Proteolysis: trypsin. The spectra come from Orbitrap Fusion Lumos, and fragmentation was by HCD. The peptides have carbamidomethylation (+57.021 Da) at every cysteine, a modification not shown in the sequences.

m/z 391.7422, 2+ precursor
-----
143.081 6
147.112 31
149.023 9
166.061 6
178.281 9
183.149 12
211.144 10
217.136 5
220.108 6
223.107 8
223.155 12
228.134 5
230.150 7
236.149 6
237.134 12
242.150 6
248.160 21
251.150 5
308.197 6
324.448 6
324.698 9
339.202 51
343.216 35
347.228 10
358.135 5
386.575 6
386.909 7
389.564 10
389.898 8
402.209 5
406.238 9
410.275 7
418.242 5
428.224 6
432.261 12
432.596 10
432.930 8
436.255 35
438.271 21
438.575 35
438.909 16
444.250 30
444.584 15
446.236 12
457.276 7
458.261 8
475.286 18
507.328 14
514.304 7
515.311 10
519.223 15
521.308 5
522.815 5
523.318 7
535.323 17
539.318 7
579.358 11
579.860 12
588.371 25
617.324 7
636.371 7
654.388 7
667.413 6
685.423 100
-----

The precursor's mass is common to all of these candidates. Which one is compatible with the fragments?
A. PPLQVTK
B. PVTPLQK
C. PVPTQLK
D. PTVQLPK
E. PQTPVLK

PPLQVTK (A).

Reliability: highly likely
Also possible: PPIQVTK - less likely
Peak identities for the first candidate: y1 = 147.112 | y2-H2O = 230.150 | y2 = 248.160 | b3 = 308.197 | internal PLQ = 339.202 | y6(2+) = 343.216 | y3 = 347.228 | b4-H2O = 418.242 | b4 = 436.255 | internal PLQV = 438.271 | y4-H2O = 457.276 | y4-NH3 = 458.261 | y4 = 475.286 | a5 = 507.328 | b5 = 535.323 | internal PLQVT = 539.318 | y5 = 588.371 | b6 = 636.371 | y6-H2O = 667.413 | y6 = 685.423